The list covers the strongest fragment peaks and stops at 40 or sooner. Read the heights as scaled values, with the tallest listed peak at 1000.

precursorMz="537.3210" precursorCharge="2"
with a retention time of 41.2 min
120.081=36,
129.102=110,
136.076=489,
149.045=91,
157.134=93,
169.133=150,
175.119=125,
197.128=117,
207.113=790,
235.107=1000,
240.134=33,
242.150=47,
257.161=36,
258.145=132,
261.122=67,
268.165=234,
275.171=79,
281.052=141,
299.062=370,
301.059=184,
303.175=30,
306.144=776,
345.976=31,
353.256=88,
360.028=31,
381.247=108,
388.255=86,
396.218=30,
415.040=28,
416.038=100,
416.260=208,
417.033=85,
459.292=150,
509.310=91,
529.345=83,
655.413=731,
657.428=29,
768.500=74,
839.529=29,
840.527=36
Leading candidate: AYAIPVALQK
Probability: 0.99
Lower-ranked matches: none found
PTMs: none; Chemical formula: C51H84N12O13; Precursor error: -0.6 ppm; Explained intensity: 73%; Bond coverage: 6 of 9; Protein match: 3-ketoacyl-CoA thiolase, peroxisomal (ACAA1, P09110); Protein positions: 322-331
Peak annotations:
120.081=36 [n/a],
129.102=110 [y(1)-H2O+],
136.076=489 [imm(Y)],
149.045=91 [n/a],
157.134=93 [n/a],
169.133=150 [internal PV-CO],
175.119=125 [n/a],
197.128=117 [internal PV],
207.113=790 [a(2)+],
235.107=1000 [b(2)+],
240.134=33 [n/a],
242.150=47 [internal LQ],
257.161=36 [y(2)-H2O+],
258.145=132 [y(2)-NH3+],
261.122=67 [n/a],
268.165=234 [internal PVA],
275.171=79 [y(2)+],
281.052=141 [n/a],
299.062=370 [n/a],
301.059=184 [n/a],
303.175=30 [n/a],
306.144=776 [b(3)+],
345.976=31 [n/a],
353.256=88 [n/a],
360.028=31 [n/a],
381.247=108 [internal AIPV],
388.255=86 [y(3)+],
396.218=30 [n/a],
415.040=28 [n/a],
416.038=100 [n/a],
416.260=208 [n/a],
417.033=85 [n/a],
459.292=150 [y(4)+],
509.310=91 [internal PVALQ],
529.345=83 [n/a],
655.413=731 [y(6)+],
657.428=29 [n/a],
768.500=74 [y(7)+],
839.529=29 [y(8)+],
840.527=36 [n/a]

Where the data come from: The sample was obtained from Homo sapiens. Method used for fragmentation: HCD.